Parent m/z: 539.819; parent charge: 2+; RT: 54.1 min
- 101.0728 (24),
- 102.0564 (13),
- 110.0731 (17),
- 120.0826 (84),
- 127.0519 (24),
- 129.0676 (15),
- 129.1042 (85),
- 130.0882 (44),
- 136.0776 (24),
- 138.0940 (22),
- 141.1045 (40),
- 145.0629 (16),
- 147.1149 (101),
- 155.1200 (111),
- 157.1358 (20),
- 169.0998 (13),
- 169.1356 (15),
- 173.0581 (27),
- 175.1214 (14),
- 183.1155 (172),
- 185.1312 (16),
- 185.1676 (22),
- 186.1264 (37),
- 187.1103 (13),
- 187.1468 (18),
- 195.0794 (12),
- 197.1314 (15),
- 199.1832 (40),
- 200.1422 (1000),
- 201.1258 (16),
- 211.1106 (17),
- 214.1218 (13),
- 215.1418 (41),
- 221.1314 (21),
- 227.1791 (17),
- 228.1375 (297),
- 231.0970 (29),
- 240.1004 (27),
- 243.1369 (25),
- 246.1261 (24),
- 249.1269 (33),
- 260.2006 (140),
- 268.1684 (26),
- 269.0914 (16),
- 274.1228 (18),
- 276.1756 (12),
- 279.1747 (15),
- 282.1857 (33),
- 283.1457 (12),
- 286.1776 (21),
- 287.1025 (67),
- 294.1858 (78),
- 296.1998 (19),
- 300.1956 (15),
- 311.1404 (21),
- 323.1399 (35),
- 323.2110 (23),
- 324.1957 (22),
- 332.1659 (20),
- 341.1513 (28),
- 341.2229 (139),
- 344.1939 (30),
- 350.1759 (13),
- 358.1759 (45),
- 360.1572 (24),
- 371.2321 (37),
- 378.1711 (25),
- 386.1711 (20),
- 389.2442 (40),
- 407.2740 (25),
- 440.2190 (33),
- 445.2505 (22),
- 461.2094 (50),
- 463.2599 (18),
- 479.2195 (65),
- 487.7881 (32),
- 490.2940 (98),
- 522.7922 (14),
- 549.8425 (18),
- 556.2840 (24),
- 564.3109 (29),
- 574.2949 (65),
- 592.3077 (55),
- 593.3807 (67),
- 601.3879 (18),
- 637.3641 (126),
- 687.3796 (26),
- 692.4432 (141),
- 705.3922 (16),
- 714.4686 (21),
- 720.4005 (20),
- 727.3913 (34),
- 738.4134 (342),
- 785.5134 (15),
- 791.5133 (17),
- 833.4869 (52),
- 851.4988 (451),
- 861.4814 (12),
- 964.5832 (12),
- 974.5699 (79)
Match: NLLTFTEIK, high
Monoisotopic mass: 1077.6070 Da | Cleavages seen: 8 of 8 | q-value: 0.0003 | Taxon: Carnobacterium divergens | Order taken from the database: none
Peak assignments: 102.0564 -> immonium E, 120.0826 -> immonium F, 129.1042 -> y1-H2O, 130.0882 -> y1-NH3, 147.1149 -> y1, 187.1468 -> LT-CO internal, 197.1314 -> LT-H2O internal, 199.1832 -> LL-CO internal, 200.1422 -> a2, 211.1106 -> b2-NH3, 215.1418 -> LT internal, 221.1314 -> TF-CO internal, 227.1791 -> LL internal, 228.1375 -> b2, 243.1369 -> EI internal, 249.1269 -> TF internal, 260.2006 -> y2, 323.2110 -> b3-H2O, 324.1957 -> b3-NH3, 332.1659 -> TFT-H2O internal, 341.2229 -> b3, 350.1759 -> TFT internal, 360.1572 -> FTE-H2O internal, 371.2321 -> y3-H2O, 378.1711 -> FTE internal, 389.2442 -> y3, 463.2599 -> LTFT internal, 479.2195 -> TFTE internal, 490.2940 -> y4, 637.3641 -> y5, 720.4005 -> y6-H2O, 738.4134 -> y6, 833.4869 -> y7-H2O, 851.4988 -> y7, 964.5832 -> y8
Probably co-isolated: GDNVVSVIFK (2+, m/z 539.31): 173.0581 -> b2, 287.1025 -> b3, 294.1858 -> y2, 386.1711 -> b4, 407.2740 -> y3, 692.4432 -> y6, 791.5133 -> y7

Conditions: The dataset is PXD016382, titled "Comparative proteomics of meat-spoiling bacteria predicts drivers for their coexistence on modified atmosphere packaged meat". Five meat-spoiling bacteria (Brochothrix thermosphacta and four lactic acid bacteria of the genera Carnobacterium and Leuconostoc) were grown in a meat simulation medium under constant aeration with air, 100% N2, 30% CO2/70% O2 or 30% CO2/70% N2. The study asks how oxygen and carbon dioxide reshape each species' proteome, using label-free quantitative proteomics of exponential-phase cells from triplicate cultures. Sample conditions: material: bacterial cells; medium: meat simulation medium; time: exponential growth phase. Digestion enzyme: trypsin. Fragmentation by HCD; spectra measured on Q Exactive HF-X.